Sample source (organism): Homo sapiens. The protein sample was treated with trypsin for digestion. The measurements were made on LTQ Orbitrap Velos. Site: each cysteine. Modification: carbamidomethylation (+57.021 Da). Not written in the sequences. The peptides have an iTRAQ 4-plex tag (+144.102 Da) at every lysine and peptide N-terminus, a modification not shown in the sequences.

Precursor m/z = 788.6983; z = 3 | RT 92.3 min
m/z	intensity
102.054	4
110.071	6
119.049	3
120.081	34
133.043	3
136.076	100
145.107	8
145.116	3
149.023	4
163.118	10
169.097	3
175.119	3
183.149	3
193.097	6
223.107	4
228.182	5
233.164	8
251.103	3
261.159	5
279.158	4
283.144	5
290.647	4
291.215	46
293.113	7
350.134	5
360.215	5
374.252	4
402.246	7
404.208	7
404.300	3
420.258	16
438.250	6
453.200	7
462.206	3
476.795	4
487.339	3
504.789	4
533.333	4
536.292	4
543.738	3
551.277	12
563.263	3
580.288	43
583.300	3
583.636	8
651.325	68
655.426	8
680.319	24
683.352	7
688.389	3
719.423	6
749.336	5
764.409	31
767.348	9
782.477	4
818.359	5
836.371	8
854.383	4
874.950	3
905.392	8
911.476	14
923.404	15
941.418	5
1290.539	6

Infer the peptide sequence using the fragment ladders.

Precursor: m/z 788.6983; charge: 3+; neutral mass: 2363.073 Da.

The y series goes from the C-terminus, and its starting value is water plus a proton (19.018):
y1 291.215: +272.197 = K(+144.10)
y2 420.258: +129.043 = E
y3 580.288: +160.030 = C(+57.02)
y4 651.325: +71.037 = A
y5 764.409: +113.084 = L/I
y6 911.476: +147.067 = F
Delta mass, final y ion to intact peptide (MH+): 1452.60 = a gap that this step does not resolve

The b series goes from the N-terminus, and its starting value is a proton (1.007):
b2 404.208: +403.201 = a gap that could be C(+57.02) + V, or M + Q, after taking off the terminal +144.10
b3 551.277: +147.069 = F
b4 680.319: +129.042 = E
b5 767.348: +87.029 = S
b6 854.383: +87.035 = S
b7 941.418: +87.035 = S
b 1290.539: +349.121 = a gap that this step does not resolve

Between the cleavages of b 1290.539 and y 911.476, by the precursor mass: 163.07 = Y

Putting the steps together: {403.201}FESSS{349.121}YFLACEK. This is not a full sequence. Read L as L or I.

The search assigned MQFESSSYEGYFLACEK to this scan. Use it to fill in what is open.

- [iTRAQ4plex]-MQ: calculated 403.201, observed 403.201
- YEG: calculated 349.127, observed 349.121
Peptide mass: 2363.069 Da (calculated).

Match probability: 0.99
Peaks accounted for:
imm. E 102.054
imm. F 120.081
imm. C(cam) 133.043
imm. Y 136.076
int(SY-CO) 223.107
int(FL-CO) 233.164
int(SY) 251.103
int(FL) 261.159
y3²⁺ 290.647
y1 291.215
int(YE) 293.113
int(YEG) 350.134
y2-H2O 402.246
b2 404.208
y2 420.258
b3 551.277
y3-NH3 563.263
y3 580.288
y4 651.325
b4 680.319
b5-H2O 749.336
y5 764.409
b5 767.348
b6-H2O 836.371
b6 854.383
y6 911.476
b7-H2O 923.404
b7 941.418
b10 1290.539